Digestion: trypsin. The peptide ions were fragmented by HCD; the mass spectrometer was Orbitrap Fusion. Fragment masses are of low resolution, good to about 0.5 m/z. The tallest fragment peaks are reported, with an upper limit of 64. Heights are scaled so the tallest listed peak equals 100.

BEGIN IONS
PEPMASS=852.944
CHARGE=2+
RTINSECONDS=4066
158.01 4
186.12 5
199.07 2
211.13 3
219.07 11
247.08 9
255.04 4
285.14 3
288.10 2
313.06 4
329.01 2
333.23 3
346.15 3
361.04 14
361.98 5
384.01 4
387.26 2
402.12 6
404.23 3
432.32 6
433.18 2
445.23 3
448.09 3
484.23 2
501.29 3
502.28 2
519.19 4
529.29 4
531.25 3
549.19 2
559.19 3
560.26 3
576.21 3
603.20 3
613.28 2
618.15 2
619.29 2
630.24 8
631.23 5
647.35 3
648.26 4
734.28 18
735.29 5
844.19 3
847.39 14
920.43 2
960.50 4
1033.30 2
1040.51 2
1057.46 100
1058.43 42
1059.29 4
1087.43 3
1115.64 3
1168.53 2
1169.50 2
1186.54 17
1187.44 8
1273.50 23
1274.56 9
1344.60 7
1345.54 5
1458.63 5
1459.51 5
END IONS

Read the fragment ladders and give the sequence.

The 2+ precursor at m/z 852.944 corresponds to a neutral mass of 1703.873 Da.

The y ions, taken from the C-terminus, build up from water plus a proton (19.018):
y2 288.10: +269.08 = a gap that fits L/I + R (order open)
y3 448.09: +159.99 = C(+57.02)
y4 576.21: +128.12 = K/Q
y5 647.35: +71.14 = A
y6 734.28: +86.93 = S
y7 847.39: +113.11 = L/I
y8 960.50: +113.11 = L/I
y9 1057.46: +96.96 = P
y10 1186.54: +129.08 = E
y11 1273.50: +86.96 = S
y12 1344.60: +71.10 = A
y13 1458.63: +114.03 = N
Step from the final y ion to the whole peptide (MH+): 246.25 = a gap that fits D + M, or F + V, or M(+15.99) + V (order open)

b series read N-terminus first; origin at a proton (1.007):
b2 247.08: +246.07 = a gap that fits D + M, or F + V, or M(+15.99) + V (order open)
b3 361.04: +113.96 = N
b5 519.19: +158.15 = a gap that fits A + S, or G + T (order open)
b6 648.26: +129.07 = E

That gives <246.07>NASEPLLSA(K/Q)C(cam)<269.08>; these steps do not settle the rest. Mass does not tell L from I, so L stands for either.

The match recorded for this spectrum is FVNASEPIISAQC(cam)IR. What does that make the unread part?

- FV: calculated 246.137, observed 246.07
- IR: calculated 269.185, observed 269.08
Its calculated mass is 1703.866 Da, and the precursor gives 1703.873.

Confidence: 0.99
Ions assigned:
  1057.46 y9+
  1273.50 y11+
  734.28 y6+
  1186.54 y10+
  361.04 b3+
  847.39 y7+
  219.07 a2+
  1274.56 y11+ iso1
  247.08 b2+
  1187.44 y10+ iso1
  630.24 b6-H2O+ or y5-NH3+
  1344.60 y12+
  1345.54 y12+ iso1
  1459.51 y13+ iso1
  361.98 b3+ iso1
  735.29 y6+ iso1
  1458.63 y13+
  158.01 y1-NH3+
  648.26 b6+
  529.29 y9++
  960.50 y8+
  519.19 b5+
  501.29 b5-H2O+
  647.35 y5+
  404.23 a4+
  576.21 y4+
  333.23 a3+
  559.19 y4-NH3+
  448.09 y3+
  288.10 y2+
  1168.53 y10-H2O+